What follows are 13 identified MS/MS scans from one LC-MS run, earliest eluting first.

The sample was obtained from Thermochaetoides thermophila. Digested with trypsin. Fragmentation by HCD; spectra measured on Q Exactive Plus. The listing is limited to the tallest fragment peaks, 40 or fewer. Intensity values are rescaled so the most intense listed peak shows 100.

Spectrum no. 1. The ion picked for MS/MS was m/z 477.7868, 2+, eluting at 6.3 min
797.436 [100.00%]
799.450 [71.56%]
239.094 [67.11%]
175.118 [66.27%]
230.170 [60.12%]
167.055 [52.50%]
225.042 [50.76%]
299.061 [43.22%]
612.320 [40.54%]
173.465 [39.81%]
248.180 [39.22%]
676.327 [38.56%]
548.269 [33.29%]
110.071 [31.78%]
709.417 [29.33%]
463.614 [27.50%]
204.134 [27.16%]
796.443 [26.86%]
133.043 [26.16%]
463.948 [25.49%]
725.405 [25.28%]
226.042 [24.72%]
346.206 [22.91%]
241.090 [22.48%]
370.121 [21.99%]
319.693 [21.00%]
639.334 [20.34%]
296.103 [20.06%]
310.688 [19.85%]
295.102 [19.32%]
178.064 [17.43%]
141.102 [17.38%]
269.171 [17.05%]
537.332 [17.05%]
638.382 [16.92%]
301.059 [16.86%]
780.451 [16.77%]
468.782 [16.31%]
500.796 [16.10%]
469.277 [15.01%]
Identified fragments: y1 +R 175.12, y6 612.32, b3 +(tmt)-LGH 537.33, b4 +T 638.38, b4^2 319.69, b5 +A 709.42, b6 +A 780.45, b4-H2O^2 310.69, b5-H2O^2 346.21, parent-H2O^2 468.78, parent-NH3^2 469.28, immonium H 110.07, cleaved tag 230.17
Call: (tmt)-LGHTAAR
Conf.: 98%

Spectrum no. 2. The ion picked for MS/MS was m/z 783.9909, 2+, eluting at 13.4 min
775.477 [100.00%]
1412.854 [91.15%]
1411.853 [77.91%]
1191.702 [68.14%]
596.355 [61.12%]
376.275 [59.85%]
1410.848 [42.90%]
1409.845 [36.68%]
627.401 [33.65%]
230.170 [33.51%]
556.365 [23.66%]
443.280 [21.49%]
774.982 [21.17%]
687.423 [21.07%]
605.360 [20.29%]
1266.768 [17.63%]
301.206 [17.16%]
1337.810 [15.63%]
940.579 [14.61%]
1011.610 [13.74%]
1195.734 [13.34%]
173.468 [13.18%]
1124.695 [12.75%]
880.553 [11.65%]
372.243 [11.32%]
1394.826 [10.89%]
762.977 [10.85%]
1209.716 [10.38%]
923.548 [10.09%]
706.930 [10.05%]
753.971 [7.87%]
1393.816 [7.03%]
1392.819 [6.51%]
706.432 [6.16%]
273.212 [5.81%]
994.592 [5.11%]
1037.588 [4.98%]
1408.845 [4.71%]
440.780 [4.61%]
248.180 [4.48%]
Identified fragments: y1 +K(tmt) 376.28, y4 +PVD 687.42, y6 +PR 940.58, y7 +A 1011.61, y8 +L 1124.70, y9 +A 1195.73, y10 +A 1266.77, b1 +(tmt)-A 301.21, b2 +A 372.24, b3 +A 443.28, b4 +L 556.37, b5 +A 627.40, b7 +PR 880.55, b7^2 440.78, b10 +PVD 1191.70, b10^2 596.36, y6-NH3 923.55, y7-NH3 994.59, a1 273.21, parent-H2O^2 774.98, parent-NH3^2 775.48, cleaved tag 230.17
Call: (tmt)-AAALAPRPVDK(tmt)
Conf.: 99%

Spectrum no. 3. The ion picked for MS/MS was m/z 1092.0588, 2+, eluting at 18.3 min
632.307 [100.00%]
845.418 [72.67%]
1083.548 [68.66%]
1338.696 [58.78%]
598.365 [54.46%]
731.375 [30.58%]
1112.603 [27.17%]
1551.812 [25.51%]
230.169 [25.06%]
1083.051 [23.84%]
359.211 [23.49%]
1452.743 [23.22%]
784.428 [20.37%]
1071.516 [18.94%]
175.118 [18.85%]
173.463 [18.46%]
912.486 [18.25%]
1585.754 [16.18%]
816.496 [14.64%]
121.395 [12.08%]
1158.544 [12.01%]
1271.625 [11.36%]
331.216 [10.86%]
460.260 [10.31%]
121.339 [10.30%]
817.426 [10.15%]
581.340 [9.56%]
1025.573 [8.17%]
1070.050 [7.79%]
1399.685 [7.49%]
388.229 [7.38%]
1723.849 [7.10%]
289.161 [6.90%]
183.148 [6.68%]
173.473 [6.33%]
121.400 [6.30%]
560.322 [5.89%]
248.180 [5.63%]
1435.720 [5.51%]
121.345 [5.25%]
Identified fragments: y1 +R 175.12, y2 +N 289.16, y3 +V 388.23, y5 +PI 598.37, y7 +GE 784.43, y8 +Q 912.49, y9 +I 1025.57, y10 +S 1112.60, y12 +PE 1338.70, y13 +N 1452.74, y14 +V 1551.81, y16 +GD 1723.85, b1 +(tmt)-E 359.21, b2 +T 460.26, b4 +GD 632.31, b5 +V 731.38, b6 +N 845.42, b8 +PE 1071.52, b9 +S 1158.54, b10 +I 1271.63, b11 +Q 1399.69, b13 +GE 1585.75, y5-NH3 581.34, y13-NH3 1435.72, a1 331.22, a6 817.43, parent-H2O^2 1083.05, parent-NH3^2 1083.55, cleaved tag 230.17
Call: (tmt)-ETGDVNPESIQGEPIVNR
Conf.: 99%

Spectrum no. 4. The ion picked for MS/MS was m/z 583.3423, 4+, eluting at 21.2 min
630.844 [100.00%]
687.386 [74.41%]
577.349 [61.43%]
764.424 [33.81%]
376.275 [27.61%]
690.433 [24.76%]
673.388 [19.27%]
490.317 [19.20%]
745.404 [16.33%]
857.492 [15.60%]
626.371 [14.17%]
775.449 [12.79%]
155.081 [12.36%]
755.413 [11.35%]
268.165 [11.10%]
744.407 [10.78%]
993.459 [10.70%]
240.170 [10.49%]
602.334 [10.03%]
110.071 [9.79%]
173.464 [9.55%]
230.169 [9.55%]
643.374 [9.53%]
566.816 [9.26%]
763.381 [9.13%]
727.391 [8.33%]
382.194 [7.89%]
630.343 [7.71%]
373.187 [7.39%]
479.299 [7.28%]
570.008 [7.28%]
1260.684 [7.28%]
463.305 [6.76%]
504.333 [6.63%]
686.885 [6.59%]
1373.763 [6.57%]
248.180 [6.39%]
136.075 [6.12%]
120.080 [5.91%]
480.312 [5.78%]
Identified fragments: y1 +K(tmt) 376.28, y2 +N 490.32, y3 +S 577.35, y4 +I 690.43, y7^2 +PGI 479.30, b6^2 566.82, b7^2 +A 602.33, b8 +G 1260.68, b8^2 630.84, b9 +I 1373.76, b9^2 687.39, b11^2 +PG 764.42, b11-H2O^2 755.41, int PG 155.08, int GIP 268.17, cleaved tag 230.17
Call: (tmt)-K(tmt)EEGTEAGIPGIISNK(tmt)
Conf.: 99%

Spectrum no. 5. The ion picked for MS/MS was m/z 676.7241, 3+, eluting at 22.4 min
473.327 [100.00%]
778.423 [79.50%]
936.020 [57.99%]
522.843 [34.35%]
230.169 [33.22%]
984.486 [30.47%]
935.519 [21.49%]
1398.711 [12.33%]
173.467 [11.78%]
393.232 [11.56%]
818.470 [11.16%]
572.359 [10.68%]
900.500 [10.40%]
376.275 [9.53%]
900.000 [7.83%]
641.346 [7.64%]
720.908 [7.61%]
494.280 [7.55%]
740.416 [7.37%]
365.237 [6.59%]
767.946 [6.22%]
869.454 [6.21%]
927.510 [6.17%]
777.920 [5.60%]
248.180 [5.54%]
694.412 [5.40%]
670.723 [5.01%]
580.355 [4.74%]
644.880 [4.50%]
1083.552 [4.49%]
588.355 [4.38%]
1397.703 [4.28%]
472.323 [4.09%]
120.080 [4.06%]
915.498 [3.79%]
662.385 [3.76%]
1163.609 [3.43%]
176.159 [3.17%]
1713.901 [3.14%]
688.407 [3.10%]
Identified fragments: y1 +K(tmt) 376.28, y2 +P 473.33, y3 +D 588.36, y5^2 +VK(tmt) 522.84, y6^2 +D 580.36, y7^2 +E 644.88, y8^2 +V 694.41, y9^2 +F 767.95, y10^2 +T 818.47, b1 +(tmt)-Y 393.23, b2 +T 494.28, b3 +F 641.35, b4 +V 740.42, b5 +E 869.45, b6 +D 984.49, b7 +V 1083.55, b8^2 +K(tmt) 720.91, b9^2 +D 778.42, a1 365.24, parent-H2O^3 670.72, int DVK(tmt) 572.36, immonium F 120.08, cleaved tag 230.17
Call: (tmt)-YTFVEDVK(tmt)DPK(tmt)
Conf.: 99%

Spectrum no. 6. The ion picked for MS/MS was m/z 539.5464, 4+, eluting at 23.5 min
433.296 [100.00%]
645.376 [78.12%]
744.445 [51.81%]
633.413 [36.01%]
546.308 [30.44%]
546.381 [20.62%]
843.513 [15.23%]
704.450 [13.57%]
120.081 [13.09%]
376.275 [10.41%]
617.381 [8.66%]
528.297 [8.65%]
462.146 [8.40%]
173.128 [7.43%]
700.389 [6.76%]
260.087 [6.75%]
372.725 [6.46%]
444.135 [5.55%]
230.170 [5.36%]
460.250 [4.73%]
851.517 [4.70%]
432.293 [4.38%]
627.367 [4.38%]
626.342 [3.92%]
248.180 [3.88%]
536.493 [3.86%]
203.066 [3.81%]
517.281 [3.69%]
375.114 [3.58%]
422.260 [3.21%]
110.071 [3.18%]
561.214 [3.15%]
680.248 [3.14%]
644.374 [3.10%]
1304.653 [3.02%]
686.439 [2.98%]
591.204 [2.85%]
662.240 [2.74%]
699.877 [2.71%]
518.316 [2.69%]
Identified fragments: y1 +K(tmt) 376.28, y2 +G 433.30, y3 +I 546.38, y4 +S 633.41, y5 +A 704.45, y6 +F 851.52, b4 546.31, b5 +V 645.38, b6 +V 744.45, b7 +V 843.51, b12 1304.65, y5-H2O 686.44, b4-H2O 528.30, b5-H2O 627.37, a4 518.32, a5 617.38, int SD 203.07, int DSG 260.09, int DSGD 375.11, immonium F 120.08, cleaved tag 230.17
Call: (tmt)-ASGTVVVSDSGDFASIGK(tmt)
Conf.: 99%

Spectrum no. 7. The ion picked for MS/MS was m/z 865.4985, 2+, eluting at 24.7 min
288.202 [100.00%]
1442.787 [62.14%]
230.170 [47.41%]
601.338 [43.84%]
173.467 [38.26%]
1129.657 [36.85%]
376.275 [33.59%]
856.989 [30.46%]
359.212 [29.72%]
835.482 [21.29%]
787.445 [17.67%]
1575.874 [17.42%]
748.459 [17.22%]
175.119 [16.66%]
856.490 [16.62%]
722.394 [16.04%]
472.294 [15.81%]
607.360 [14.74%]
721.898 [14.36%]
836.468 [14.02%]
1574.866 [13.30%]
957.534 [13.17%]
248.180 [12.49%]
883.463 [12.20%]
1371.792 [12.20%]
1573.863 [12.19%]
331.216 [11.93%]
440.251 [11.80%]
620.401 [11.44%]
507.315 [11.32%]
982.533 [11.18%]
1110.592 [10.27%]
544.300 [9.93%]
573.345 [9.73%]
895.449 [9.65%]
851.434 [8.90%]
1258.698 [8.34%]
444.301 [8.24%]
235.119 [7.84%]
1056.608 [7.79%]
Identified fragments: y1 +K(tmt) 376.28, y2 +M 507.32, y3 +L 620.40, y4 +Q 748.46, y8 1129.66, y9 +E 1258.70, y10 +I 1371.79, b1 +(tmt)-E 359.21, b2 +I 472.29, b3 +E 601.34, b6 +PNA 883.46, b7 +V 982.53, b8 +Q 1110.59, a1 331.22, a2 444.30, a3 573.35, parent-H2O^2 856.49, parent-NH3^2 856.99, cleaved tag 230.17
Call: (tmt)-EIEPNAVQLMK(tmt)
Conf.: 99%

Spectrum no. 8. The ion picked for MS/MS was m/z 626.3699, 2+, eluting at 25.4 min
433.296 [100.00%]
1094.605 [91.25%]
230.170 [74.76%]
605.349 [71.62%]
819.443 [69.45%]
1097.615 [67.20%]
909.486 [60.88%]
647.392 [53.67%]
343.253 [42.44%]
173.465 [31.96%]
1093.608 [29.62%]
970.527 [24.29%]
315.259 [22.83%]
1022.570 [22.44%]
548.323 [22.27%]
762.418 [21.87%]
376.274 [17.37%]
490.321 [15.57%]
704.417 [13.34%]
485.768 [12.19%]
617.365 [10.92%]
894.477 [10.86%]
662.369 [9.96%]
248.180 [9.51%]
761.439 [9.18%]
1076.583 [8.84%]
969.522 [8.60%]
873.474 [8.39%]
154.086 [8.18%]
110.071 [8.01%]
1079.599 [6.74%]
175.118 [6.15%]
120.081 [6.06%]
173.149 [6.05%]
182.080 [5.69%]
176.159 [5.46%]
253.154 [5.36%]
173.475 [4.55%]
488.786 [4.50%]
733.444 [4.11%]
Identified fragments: y1 +K(tmt) 376.27, y2 +G 433.30, y3 +D 548.32, y4 +V 647.39, y5 +D 762.42, y6 +F 909.49, b1 +(tmt)-L 343.25, b2 +F 490.32, b3 +D 605.35, b4 +V 704.42, b5 +D 819.44, a1 315.26, parent-H2O^2 617.37, immonium F 120.08, cleaved tag 230.17
Call: (tmt)-LFDVDGK(tmt)
Conf.: 99%

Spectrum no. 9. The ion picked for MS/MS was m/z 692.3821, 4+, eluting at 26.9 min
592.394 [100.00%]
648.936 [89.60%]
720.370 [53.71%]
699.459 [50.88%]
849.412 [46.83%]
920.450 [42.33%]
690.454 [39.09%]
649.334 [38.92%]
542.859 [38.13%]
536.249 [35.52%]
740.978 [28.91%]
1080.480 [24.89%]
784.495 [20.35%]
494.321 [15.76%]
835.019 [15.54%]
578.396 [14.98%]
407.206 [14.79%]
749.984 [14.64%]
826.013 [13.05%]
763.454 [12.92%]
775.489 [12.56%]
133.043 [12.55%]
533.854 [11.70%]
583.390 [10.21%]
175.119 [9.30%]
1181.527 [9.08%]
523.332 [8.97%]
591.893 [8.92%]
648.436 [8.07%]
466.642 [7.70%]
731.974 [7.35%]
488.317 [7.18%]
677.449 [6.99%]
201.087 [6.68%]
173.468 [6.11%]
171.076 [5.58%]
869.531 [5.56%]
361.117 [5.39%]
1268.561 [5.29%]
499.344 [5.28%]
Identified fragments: y1 +R 175.12, y3 +TM 407.21, y4 +E 536.25, y5 +I 649.33, y6 +A 720.37, y7 +E 849.41, y8 +A 920.45, y9 +C(cam) 1080.48, y10 +T 1181.53, y11 +S 1268.56, b5^2 499.34, b6^2 +S 542.86, b7^2 +V 592.39, b8^2 +L 648.94, b9^2 +T 699.46, b10^2 +T 749.98, b6-H2O^2 533.85, b7-H2O^2 583.39, b9-H2O^2 690.45, b10-H2O^2 740.98, b11-H2O^2 784.50, b12-H2O^2 835.02, int AE 201.09, int C(cam)AE 361.12, immonium C(cam) 133.04
Call: (tmt)-LK(tmt)PVTSVLTTSTC(cam)AEAIETMR
Conf.: 99%

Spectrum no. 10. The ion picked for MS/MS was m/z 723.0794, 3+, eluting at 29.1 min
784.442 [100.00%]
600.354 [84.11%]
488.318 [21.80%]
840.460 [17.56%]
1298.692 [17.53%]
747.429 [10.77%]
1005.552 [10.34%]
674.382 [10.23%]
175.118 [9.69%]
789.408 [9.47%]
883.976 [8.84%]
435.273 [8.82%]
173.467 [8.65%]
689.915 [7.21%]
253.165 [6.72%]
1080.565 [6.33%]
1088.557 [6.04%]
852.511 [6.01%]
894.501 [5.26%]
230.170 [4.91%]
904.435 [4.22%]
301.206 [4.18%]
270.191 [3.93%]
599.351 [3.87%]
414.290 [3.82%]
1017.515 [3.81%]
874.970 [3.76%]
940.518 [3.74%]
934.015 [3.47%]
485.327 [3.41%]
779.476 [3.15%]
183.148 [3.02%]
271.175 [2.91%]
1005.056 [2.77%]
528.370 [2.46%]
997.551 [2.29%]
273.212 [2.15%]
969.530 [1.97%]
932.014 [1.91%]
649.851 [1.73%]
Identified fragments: y1 +R 175.12, y4 +SII 488.32, y6 +AD 674.38, y7 +D 789.41, y8 +D 904.44, y9 +I 1017.52, y10 +A 1088.56, y12 +PI 1298.69, y12^2 649.85, y14^2 +IR 784.44, y17^2 +LAD 934.02, b1 +(tmt)-A 301.21, b2 +L 414.29, b3 +A 485.33, b4 +D 600.35, b6^2 +IR 435.27, b11^2 689.92, b12^2 +D 747.43, b14^2 +AD 840.46, b15^2 +S 883.98, b16^2 +I 940.52, y2-H2O 270.19, y2-NH3 271.18, b6-NH3 852.51, b15-H2O^2 874.97, a1 273.21, cleaved tag 230.17
Call: (tmt)-ALADIRPIAIDDADSIIR
Conf.: 99%

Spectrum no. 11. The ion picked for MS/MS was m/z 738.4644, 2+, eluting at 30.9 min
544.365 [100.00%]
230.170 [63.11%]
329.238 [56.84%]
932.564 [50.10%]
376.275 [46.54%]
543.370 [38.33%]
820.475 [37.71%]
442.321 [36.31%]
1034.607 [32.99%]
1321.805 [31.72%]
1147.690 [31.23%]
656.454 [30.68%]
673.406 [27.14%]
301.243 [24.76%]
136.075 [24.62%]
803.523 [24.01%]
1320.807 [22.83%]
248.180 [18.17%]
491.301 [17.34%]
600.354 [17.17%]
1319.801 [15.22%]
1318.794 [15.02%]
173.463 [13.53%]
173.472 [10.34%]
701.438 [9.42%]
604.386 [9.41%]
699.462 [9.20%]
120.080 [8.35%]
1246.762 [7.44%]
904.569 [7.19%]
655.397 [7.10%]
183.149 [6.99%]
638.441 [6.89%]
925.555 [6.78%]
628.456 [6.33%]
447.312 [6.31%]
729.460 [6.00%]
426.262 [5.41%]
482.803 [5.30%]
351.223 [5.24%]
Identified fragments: y1 +K(tmt) 376.28, y2 +A 447.31, y3 +P 544.37, y4 +E 673.41, y5 +F 820.48, y7 +TL 1034.61, y8 +I 1147.69, b1 +(tmt)-V 329.24, b2 +I 442.32, b3 +T 543.37, b4 +L 656.45, b5 +F 803.52, b6 +E 932.56, y4-H2O 655.40, b4-H2O 638.44, a1 301.24, a4 628.46, a6 904.57, parent-H2O^2 729.46, immonium F 120.08, cleaved tag 230.17
Call: (tmt)-VITLFEPAK(tmt)
Conf.: 99%

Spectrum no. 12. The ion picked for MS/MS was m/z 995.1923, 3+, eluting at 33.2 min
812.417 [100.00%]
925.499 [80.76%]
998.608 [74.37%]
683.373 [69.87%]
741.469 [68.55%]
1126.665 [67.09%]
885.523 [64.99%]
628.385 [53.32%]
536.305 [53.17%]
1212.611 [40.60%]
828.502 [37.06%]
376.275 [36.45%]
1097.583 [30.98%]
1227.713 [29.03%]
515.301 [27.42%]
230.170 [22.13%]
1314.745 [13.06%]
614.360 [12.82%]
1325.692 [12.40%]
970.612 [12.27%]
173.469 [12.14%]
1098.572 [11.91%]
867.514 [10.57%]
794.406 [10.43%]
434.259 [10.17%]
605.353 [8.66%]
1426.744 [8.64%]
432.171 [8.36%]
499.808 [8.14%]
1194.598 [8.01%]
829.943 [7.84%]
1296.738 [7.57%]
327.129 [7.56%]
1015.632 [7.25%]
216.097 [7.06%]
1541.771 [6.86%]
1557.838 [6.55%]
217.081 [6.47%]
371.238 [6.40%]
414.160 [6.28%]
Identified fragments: y1 +K(tmt) 376.28, y2 +C(cam) 536.31, y3 +F 683.37, y4 +E 812.42, y5 +I 925.50, y7 +TA 1097.58, y8 +D 1212.61, y9 +L 1325.69, y10 +T 1426.74, y11 +D 1541.77, b3 +(tmt)-GVE 515.30, b4 +I 628.39, b5 +I 741.47, b6 +S 828.50, b7 +G 885.52, b8 +L 998.61, b9 +Q 1126.67, b10 +T 1227.71, b11 +S 1314.75, b13 +QD 1557.84, y4-H2O 794.41, y8-H2O 1194.60, b7-H2O 867.51, b11-H2O 1296.74, a8 970.61, int SQ 216.10, int DT 217.08, int TSQD 432.17, cleaved tag 230.17
Call: (tmt)-GVEIISGLQTSQDTLDTAIEFC(cam)K(tmt)
Conf.: 99%

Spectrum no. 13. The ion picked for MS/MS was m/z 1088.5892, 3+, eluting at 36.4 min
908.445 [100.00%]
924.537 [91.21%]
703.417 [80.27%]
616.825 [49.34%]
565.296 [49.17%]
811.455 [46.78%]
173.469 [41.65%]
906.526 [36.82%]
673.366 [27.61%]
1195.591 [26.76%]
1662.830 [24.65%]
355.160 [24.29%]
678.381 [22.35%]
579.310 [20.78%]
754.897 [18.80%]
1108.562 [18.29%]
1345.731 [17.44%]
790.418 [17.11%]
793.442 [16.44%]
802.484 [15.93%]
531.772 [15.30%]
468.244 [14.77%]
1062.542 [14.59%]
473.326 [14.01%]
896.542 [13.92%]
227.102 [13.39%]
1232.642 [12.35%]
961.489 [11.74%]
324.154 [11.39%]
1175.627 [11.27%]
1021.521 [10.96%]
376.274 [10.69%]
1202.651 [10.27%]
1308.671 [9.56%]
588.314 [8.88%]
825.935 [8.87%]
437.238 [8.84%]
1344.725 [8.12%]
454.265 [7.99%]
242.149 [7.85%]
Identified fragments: y1 +K(tmt) 376.27, y4 +PTE 703.42, y5 +V 802.48, y9 1202.65, y11 +AA 1344.73, b8 961.49, b9 +T 1062.54, b10 +I 1175.63, b11 +G 1232.64, b12 +L 1345.73
Call: (tmt)-AAAANGFETIGLYAAAVVAANSAQVPTEK(tmt)
Conf.: 90%